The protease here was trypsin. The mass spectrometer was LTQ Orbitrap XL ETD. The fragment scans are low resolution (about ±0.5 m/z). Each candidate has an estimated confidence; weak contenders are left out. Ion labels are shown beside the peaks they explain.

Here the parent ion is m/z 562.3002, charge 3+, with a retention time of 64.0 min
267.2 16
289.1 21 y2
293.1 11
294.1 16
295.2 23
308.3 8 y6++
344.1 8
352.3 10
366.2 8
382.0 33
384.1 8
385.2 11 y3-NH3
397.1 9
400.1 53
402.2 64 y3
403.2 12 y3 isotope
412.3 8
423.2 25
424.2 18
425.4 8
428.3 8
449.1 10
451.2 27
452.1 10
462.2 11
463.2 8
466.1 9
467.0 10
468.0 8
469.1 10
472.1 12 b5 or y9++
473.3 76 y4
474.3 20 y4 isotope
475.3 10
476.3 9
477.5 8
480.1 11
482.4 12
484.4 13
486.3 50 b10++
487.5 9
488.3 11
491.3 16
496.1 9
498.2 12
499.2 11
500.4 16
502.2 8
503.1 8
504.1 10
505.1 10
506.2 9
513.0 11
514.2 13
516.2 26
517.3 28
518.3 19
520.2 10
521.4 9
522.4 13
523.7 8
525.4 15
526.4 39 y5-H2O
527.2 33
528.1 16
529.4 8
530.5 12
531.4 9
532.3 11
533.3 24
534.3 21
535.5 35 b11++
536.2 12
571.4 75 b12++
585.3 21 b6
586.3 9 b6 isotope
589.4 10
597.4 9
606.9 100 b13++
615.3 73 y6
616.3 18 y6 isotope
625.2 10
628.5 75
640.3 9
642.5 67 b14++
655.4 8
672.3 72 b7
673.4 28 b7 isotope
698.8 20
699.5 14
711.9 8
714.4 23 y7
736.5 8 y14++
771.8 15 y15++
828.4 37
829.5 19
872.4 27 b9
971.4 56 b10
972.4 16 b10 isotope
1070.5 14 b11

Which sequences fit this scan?
1. AAAEEISAEVVAAALNR	firm, 99%